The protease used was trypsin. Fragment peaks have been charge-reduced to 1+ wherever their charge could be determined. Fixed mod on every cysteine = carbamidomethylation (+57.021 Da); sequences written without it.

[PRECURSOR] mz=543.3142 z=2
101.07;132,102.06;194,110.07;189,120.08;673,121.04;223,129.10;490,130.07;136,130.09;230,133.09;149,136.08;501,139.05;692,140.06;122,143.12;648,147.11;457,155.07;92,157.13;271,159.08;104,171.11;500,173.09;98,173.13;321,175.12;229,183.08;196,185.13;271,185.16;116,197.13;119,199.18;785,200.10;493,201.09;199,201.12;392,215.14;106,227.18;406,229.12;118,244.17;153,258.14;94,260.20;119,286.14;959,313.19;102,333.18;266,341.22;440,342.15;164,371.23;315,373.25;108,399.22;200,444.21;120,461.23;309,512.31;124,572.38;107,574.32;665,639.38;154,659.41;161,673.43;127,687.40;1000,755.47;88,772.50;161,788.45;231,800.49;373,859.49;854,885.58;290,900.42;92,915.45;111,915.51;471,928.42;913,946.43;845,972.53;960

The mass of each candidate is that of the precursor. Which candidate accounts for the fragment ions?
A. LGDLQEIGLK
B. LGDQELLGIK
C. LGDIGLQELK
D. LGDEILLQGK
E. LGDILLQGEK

Option E: LGDILLQGEK.

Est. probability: 0.99
Fragment assignments:
687.40	y6
972.53	y9
286.14	b3
574.32	y5
143.12	a2
171.11	b2
129.10	y1-18
915.51	y8
147.11	y1
800.49	y7
371.23	a4
461.23	y4
333.18	y3
130.09	y1-17
399.22	b4
102.06	immonium E
101.07	immonium Q
512.31	b5
444.21	y4-17
258.14	a3